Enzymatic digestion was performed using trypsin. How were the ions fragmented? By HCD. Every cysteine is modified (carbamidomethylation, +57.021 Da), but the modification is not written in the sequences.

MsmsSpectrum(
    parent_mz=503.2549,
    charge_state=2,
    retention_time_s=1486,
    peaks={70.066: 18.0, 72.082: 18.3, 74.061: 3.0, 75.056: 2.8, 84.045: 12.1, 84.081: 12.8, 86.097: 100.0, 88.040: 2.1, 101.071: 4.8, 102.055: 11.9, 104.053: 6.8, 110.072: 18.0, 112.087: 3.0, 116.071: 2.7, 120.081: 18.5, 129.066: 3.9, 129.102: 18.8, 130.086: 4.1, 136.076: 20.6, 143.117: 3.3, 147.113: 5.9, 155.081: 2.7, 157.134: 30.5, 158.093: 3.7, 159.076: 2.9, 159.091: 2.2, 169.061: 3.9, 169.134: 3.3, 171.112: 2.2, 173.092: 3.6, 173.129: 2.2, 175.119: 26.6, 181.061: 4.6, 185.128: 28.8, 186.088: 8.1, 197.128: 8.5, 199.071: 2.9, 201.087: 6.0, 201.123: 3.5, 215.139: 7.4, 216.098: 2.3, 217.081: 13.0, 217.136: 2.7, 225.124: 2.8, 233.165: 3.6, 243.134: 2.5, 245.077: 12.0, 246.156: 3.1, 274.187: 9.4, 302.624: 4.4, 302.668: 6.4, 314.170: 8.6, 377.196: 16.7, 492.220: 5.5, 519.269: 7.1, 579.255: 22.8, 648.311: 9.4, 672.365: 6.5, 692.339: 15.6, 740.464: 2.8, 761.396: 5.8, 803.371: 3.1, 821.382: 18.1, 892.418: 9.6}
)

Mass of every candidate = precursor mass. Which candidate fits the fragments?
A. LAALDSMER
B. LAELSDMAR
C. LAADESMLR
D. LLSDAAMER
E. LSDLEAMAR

B; LAELSDMAR.

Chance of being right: 0.99
Peak labels: [(86.097, "L/I immonium"), (157.134, "a2"), (185.128, "b2"), (175.119, "y1"), (579.255, "y5"), (821.382, "y7"), (377.196, "y3"), (692.339, "y6"), (84.045, "E-H2O immonium"), (102.055, "E immonium"), (892.418, "y8"), (314.170, "b3"), (215.139, "internal EL-CO"), (104.053, "M immonium"), (201.087, "internal AE"), (492.220, "y4"), (158.093, "y1-NH3"), (173.092, "internal AE-CO"), (201.123, "internal LS"), (246.156, "y2"), (803.371, "y7-H2O"), (112.087, "R-NH3 immonium"), (225.124, "internal EL-H2O"), (243.134, "internal EL"), (173.129, "internal LS-CO"), (88.040, "D immonium")]